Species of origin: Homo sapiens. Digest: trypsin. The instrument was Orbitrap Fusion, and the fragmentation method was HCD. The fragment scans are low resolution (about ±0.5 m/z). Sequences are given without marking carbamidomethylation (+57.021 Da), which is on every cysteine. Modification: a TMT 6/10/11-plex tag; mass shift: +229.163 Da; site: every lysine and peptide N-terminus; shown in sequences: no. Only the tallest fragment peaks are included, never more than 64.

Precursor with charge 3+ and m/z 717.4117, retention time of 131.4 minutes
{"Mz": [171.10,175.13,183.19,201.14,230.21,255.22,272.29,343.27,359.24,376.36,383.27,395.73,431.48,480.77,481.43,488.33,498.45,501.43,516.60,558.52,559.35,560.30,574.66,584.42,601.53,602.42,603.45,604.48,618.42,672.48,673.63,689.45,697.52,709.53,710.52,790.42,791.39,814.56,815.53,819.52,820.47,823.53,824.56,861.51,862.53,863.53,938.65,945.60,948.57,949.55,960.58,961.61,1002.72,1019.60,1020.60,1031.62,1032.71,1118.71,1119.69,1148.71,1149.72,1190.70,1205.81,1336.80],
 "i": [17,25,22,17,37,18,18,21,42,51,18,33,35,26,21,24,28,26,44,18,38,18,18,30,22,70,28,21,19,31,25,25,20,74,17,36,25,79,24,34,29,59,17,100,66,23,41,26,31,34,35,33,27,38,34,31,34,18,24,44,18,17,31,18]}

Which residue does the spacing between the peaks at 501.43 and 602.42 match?
Gap: 100.99 | Match: threonine (T) | Residue mass: 101.05

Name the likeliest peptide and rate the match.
{"SALTLVMGPLDNPNPILR": 0.99}

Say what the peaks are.
175.13 y1, 201.14 y3 2+, 498.45 y4, 709.53 y6, 823.53 y7, 938.65 y8, 1148.71 y10, 1205.81 y11, 1336.80 y12, 501.43 b3, 602.42 b4, 814.56 b6, 945.60 b7, 1002.72 b8, 383.27 y3-H2O, 584.42 b4-H2O, 697.52 b5-H2O, 710.52 y6 13C, 815.53 b6 13C, 824.56 y7 13C, 1149.72 y10 13C